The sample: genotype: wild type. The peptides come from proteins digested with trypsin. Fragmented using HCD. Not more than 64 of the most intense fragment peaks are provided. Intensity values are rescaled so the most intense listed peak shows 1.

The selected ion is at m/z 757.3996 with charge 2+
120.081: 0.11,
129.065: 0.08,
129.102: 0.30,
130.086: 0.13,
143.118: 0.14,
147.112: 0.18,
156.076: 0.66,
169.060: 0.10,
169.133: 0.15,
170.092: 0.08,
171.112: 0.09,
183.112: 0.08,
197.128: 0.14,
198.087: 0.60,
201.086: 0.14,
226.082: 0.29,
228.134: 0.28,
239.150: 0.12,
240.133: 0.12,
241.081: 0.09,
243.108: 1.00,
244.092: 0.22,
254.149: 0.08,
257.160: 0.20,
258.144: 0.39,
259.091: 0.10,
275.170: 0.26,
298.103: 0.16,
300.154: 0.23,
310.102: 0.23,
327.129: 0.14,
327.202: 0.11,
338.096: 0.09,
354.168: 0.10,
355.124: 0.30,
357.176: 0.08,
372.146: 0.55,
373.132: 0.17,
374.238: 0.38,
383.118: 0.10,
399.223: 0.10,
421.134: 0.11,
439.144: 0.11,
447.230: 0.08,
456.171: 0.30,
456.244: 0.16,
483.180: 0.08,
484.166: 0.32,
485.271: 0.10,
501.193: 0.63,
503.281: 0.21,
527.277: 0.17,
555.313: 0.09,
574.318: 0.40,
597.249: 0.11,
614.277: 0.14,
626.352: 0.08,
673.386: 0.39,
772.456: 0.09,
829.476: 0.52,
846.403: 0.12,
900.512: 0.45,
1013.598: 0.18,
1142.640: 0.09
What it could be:
* (cam)-ANEELAGVVAEVQK (leaning)
Neutral mass: 1512.785 Da
Explained peaks: 129.065: b1 | 129.102: y1-H2O | 130.086: y1-NH3 | 143.118: internal VA-CO | 147.112: y1 | 171.112: internal VA | 201.086: internal AE | 226.082: b2-NH3 | 228.134: internal VQ | 241.081: internal EE-H2O | 243.108: b2 | 244.092: internal NE | 257.160: y2-H2O | 258.144: y2-NH3 | 259.091: internal EE | 275.170: y2 | 300.154: internal VAE | 327.202: internal AGVV | 355.124: b3-NH3 | 357.176: internal EVQ | 372.146: b3 | 373.132: internal NEE | 374.238: y3 | 399.223: internal VVAE | 483.180: b4-H2O | 484.166: b4-NH3 | 485.271: y4-H2O | 501.193: b4 | 503.281: y4 | 574.318: y5 | 597.249: b5-NH3 | 614.277: b5 | 673.386: y6 | 772.456: y7 | 829.476: y8 | 900.512: y9 | 1013.598: y10 | 1142.640: y11